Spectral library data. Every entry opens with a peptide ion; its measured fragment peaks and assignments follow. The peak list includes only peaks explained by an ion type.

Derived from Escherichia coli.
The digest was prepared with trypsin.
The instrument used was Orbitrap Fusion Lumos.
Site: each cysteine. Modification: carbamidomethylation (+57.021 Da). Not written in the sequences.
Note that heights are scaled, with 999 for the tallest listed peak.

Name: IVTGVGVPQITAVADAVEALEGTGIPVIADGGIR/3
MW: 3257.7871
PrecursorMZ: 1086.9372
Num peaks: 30
175.119 37 y1
226.118 63 int. PQ
243.134 48 int. LE
258.145 47 int. VTG
315.166 39 int. TGVG
339.202 72 int. PQI
371.229 52 b4
402.246 425 y4
414.234 121 int. QITA
470.297 74 b5
509.307 77 b6-H2O
511.287 60 int. PQITA
517.272 83 y5
527.318 219 b6
588.310 109 y6
598.392 137 a7
608.377 106 b7-H2O
610.355 104 int. PQITAV
626.387 266 b7
701.394 64 y7
897.514 999 y9
1010.597 107 y10
1067.619 329 y11
1136.668 48 b12
1168.666 150 y12
1207.677 72 y13-H2O
1225.690 308 y13
1336.713 55 y14-H2O
1354.731 136 y14
1467.812 57 y15
Probability: 0.99

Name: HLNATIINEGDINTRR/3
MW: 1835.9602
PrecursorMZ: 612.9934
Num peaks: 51
175.119 89 y1
186.087 19 int. NA
187.144 136 int. TI-CO
215.139 53 int. TI
223.155 431 a2
228.134 26 int. LN
251.150 411 b2
268.166 21 int. ATI-H2O
269.124 30 int. NAT-H2O
286.176 13 int. ATI
287.135 25 int. NAT
330.201 129 y5^2
347.183 83 b3-H2O
365.193 26 b3
400.219 28 int. LNAT
416.226 76 y7^2
436.230 24 b4
519.267 26 b5-H2O
529.255 24 y9-NH3^2
529.284 27 y4-NH3
537.278 32 b5
537.768 25 y9^2
594.310 59 y10^2
606.991 57 parent-H2O^3
607.322 75 parent-NH3^3
632.351 35 b6-H2O
642.368 13 y5-NH3
650.361 44 b6
650.852 43 y11^2
659.394 69 y5
701.376 98 y12^2
728.387 13 y13-NH3^2
736.894 182 y13^2
757.395 14 y6-NH3
763.447 14 b7
784.910 45 y14-H2O^2
785.404 116 y14-NH3^2
793.916 999 y14^2
814.415 40 y7-NH3
831.442 39 y7
841.449 17 y15-H2O^2
841.949 34 y15-NH3^2
850.458 530 y15^2
943.459 26 y8-NH3
960.484 13 y8
1057.501 73 y9-NH3
1074.526 25 y9
1170.586 41 y10-NH3
1178.580 22 b11
1187.611 23 y10
1283.672 14 y11-NH3
Probability: 0.99

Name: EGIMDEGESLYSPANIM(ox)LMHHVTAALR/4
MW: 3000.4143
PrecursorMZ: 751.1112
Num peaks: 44
169.061 100 b2-H2O
175.119 211 y1
187.071 219 b2
256.129 83 int. SPA
282.145 122 b3-H2O
283.140 229 int. PAN
300.155 187 b3
302.098 141 int. DEG
376.117 88 int. MDE
384.230 124 y7^2
413.185 93 b4-H2O
431.141 89 int. DEGE
528.212 130 b5-H2O
531.325 382 y5
564.301 278 y15^3
564.634 409 y15^3 iso1
616.340 192 y11-CH4SO^2
630.393 404 y6
648.338 194 y11^2
657.254 89 b6-H2O
704.881 145 y12^2
729.903 173 y13-CH4SO^2
761.902 262 y13^2
765.422 123 y14-CH4SO^2
767.451 414 y7
797.422 182 y14^2
797.921 256 y14^2 iso1
813.948 618 y15-CH4SO^2
845.948 776 y15^2
846.450 999 y15^2 iso1
857.464 326 y16-CH4SO^2
889.463 495 y16^2
904.511 473 y8
930.349 235 b9-H2O
938.994 195 y17-CH4SO^2
948.360 206 b9
970.993 207 y17^2
971.496 380 y17^2 iso1
1035.550 253 y9
1043.433 128 b10-H2O
1061.444 125 b10
1148.636 286 y10
1231.672 190 y11-CH4SO
1295.667 117 y11
Probability: 0.99